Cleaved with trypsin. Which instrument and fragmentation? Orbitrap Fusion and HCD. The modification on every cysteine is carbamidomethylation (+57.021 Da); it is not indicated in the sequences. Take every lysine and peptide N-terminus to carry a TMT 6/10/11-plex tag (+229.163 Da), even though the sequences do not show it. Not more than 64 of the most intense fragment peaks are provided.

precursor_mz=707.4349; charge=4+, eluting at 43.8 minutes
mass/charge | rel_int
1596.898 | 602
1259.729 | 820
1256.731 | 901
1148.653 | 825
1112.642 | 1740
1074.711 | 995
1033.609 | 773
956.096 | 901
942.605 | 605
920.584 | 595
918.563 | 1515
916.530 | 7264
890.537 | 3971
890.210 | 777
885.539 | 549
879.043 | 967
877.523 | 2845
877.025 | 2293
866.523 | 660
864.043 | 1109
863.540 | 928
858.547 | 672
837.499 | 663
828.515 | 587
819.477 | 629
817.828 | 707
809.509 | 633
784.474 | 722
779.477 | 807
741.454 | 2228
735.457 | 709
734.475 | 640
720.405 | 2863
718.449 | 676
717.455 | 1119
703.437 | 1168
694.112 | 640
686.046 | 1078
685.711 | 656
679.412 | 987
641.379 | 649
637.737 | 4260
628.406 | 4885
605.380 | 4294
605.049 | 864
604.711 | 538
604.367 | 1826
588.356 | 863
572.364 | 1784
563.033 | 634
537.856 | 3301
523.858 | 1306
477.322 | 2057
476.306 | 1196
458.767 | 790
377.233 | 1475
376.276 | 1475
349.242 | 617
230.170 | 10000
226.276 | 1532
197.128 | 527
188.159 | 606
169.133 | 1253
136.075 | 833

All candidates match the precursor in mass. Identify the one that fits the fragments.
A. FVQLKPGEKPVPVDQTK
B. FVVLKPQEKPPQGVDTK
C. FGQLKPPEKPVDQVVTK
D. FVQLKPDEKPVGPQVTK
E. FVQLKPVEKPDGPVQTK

A - FVQLKPGEKPVPVDQTK. Matches among the b and y ions: 24 for A, 6 for B, 5 for C, 11 for D and 13 for E.

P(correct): 0.99
What each peak is:
mz,ion
230.170,intact tag
916.530,y6
605.380,y3
637.737,b11^3
537.856,b5^2
720.405,y4
877.523,y12^2+i
877.025,y12^2
741.454,b14^3
477.322,y2
604.367,b3
572.364,b9^3
1112.642,y8
376.276,y1
377.233,b1
169.133,PV-CO internal
476.306,b2
717.455,b4
1074.711,b5
679.412,b8^2
956.096,b11^2
605.049,b10^3+i
588.356,y3-NH3
458.767,y6^2
784.474,y15^3
735.457,y9^2
817.828,b16^3
837.499,PGEKPV internal
641.379,KPGE internal
819.477,y5
349.242,a1
604.711,b10^3
197.128,PV internal